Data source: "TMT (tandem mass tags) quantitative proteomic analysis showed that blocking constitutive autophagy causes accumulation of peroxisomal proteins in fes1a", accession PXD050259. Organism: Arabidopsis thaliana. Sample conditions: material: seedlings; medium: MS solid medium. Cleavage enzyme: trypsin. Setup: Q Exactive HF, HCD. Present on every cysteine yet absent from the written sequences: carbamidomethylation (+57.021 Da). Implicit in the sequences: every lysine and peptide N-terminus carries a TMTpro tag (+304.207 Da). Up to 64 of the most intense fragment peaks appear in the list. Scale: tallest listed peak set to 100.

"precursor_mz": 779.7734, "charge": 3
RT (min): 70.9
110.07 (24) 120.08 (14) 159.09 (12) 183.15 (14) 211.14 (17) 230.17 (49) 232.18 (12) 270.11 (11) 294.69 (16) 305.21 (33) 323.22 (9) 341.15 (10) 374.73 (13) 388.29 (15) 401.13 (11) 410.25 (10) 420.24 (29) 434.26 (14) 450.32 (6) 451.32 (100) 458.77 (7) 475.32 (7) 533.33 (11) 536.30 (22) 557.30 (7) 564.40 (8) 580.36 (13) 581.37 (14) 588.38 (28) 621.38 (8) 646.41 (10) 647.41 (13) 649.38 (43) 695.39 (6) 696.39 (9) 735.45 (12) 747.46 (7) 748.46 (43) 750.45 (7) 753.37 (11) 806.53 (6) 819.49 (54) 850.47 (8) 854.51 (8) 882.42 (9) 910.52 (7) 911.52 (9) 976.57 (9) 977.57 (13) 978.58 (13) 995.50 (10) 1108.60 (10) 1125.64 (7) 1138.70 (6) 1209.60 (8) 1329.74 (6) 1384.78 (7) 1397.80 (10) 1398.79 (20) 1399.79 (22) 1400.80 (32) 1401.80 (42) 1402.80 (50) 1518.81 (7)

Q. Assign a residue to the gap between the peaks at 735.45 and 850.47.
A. With a residue mass of 115.03, aspartate (D) matches the gap of 115.02.

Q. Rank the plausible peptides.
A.
  SGSIVAPLVTEEDFHK (0.99)

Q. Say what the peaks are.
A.
* 110.07 = imm H
* 120.08 = imm F
* 294.69 = y2(2+)
* 305.21 = tag ion
* 451.32 = y1
* 536.30 = b3
* 588.38 = y2
* 621.38 = a4
* 649.38 = b4
* 735.45 = y3
* 748.46 = b5
* 819.49 = b6
* 850.47 = y4
* 1209.60 = y7
* 1518.81 = y10

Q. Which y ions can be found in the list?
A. y1, y2, y3, y4, y7 and y10.

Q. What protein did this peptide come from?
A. Histidine--tRNA ligase, chloroplastic/mitochondrial (At3g46100, O82413), residues 50 to 65 (not unique: other genes encoding it, 2).

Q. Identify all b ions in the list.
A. b3, b4, b5 and b6.